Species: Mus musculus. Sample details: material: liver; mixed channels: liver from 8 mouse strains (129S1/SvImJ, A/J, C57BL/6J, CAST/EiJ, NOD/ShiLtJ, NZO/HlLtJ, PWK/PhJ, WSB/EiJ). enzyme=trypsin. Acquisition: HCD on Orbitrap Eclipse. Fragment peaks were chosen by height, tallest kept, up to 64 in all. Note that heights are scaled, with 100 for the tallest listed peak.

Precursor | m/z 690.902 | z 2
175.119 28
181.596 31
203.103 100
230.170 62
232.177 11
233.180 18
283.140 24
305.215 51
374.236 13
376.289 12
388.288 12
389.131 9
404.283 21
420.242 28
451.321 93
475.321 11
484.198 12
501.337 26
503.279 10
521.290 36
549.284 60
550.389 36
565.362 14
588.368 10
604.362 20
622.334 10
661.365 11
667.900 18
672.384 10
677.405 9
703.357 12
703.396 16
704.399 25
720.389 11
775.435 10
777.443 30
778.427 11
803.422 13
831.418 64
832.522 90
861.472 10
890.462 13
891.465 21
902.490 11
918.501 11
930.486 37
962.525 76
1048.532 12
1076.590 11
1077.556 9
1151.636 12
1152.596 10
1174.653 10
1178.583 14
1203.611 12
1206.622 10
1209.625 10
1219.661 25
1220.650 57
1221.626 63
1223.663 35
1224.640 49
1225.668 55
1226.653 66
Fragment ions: {"y1": 451.32, "y2": 550.39, "y5": 832.52, "b1": 420.24, "b2": 549.28, "b4": 703.36, "b5": 831.42, "b6": 930.49, "a2": 521.29, "a5": 803.42, "a6": 902.49, "int PGQ": 283.14, "tag ion": 305.22}
Possible peptides:
* [TMTpro]-S[Formyl]EPGQVK[TMTpro] (confidence 90%)
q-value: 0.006; Residues the ladder does not order: P3-G4